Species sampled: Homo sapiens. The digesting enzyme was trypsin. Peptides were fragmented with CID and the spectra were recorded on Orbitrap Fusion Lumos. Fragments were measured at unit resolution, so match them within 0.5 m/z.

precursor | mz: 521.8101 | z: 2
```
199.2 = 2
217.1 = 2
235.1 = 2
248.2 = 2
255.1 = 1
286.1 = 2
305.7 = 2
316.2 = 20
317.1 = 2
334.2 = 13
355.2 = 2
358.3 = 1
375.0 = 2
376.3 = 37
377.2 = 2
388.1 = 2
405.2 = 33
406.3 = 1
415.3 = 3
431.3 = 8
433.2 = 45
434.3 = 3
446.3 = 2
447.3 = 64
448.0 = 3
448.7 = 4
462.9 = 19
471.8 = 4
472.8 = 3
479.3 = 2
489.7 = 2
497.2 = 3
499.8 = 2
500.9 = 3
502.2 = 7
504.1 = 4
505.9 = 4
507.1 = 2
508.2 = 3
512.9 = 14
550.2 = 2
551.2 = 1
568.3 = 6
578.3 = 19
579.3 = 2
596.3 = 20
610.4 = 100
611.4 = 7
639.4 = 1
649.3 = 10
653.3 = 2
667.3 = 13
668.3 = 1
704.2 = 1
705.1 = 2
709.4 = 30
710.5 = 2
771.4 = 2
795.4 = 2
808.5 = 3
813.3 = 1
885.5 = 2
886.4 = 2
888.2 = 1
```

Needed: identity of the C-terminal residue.
K = lysine.

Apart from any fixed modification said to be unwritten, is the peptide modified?
Yes, list a TMT 6/10/11-plex tag on K7.

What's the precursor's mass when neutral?
Taking the proton mass 1.00728 off the m/z and then multiplying by 2 gives 1041.606 Da.

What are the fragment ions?
- 376.3: y1 +K[TMT6plex]
- 447.3: y2 +A
- 610.4: y3 +Y
- 709.4: y4 +V
- 808.5: y5 +V
- 405.2: y5^2+
- 235.1: b2 +FS
- 334.2: b3 +V
- 433.2: b4 +V
- 596.3: b5 +Y
- 667.3: b6 +A
- 217.1: b2-18
- 316.2: b3-18
- 415.3: b4-18
- 578.3: b5-18
- 649.3: b6-18
- 568.3: a5
- 512.9: precursor-18^2+
- 377.2: y1 isotope
- 434.3: b4 isotope
- 579.3: b5-18 isotope
- 611.4: y3 isotope
- 668.3: b6 isotope
- 710.5: y4 isotope

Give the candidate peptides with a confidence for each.
FSVVYAK[TMT6plex] - 99%

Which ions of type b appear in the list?
b2, b3, b4, b5 and b6.

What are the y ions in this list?
y1, y2, y3, y4 and y5.

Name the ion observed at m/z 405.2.
The peak at m/z 405.2 is assigned to y5^2+, which represents the last 5 residues (VVYAK), charge 2+.